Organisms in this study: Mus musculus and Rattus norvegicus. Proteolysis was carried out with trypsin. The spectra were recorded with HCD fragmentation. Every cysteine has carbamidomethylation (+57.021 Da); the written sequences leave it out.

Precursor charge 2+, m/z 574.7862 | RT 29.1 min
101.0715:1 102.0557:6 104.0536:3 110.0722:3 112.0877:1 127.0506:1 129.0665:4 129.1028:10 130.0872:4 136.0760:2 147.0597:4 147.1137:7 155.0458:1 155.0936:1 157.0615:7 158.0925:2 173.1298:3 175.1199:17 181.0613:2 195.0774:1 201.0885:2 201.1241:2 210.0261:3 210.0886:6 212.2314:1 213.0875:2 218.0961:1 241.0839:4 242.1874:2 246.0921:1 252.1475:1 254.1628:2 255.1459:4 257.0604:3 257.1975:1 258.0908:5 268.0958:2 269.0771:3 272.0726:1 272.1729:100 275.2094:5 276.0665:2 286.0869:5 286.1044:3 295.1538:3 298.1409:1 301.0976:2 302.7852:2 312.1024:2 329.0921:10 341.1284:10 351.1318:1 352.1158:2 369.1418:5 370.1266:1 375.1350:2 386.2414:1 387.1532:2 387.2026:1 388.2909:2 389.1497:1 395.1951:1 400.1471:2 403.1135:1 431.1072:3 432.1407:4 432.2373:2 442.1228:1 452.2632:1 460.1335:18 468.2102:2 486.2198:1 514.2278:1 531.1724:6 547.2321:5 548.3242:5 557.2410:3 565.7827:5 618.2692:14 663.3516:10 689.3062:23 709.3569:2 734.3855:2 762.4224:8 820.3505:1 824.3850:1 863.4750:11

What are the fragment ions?
| m/z | ion |
|---|---|
| 101.07 | imm Q |
| 102.06 | imm E |
| 129.07 | a1 |
| 129.10 | y1-H2O |
| 130.09 | y1-NH3 |
| 147.11 | y1 |
| 157.06 | b1 |
| 257.20 | y2-H2O |
| 268.10 | b2-H2O |
| 269.08 | b2-NH3 |
| 275.21 | y2 |
| 286.10 | b2 |
| 369.14 | b3-H2O |
| 370.13 | b3-NH3 |
| 375.14 | internal-VDC |
| 387.15 | b3 |
| 388.29 | y3 |
| 389.15 | internal-DCL |
| 432.24 | y7²⁺ |
| 468.21 | b4-H2O |
| 486.22 | b4 |
| 548.32 | y4 |
| 565.78 | parent-H2O²⁺ |
| 663.35 | y5 |
| 762.42 | y6 |
| 863.48 | y7 |

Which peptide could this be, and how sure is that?
#1 (fo)-QETVDCLKK (prob. 0.85)
#2 other (prob. 0.15)

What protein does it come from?
Calcium/calmodulin-dependent protein kinase type II subunit alpha (Camk2a, P11798, Mus musculus), residues 284 to 292 (shared; other genes: 3).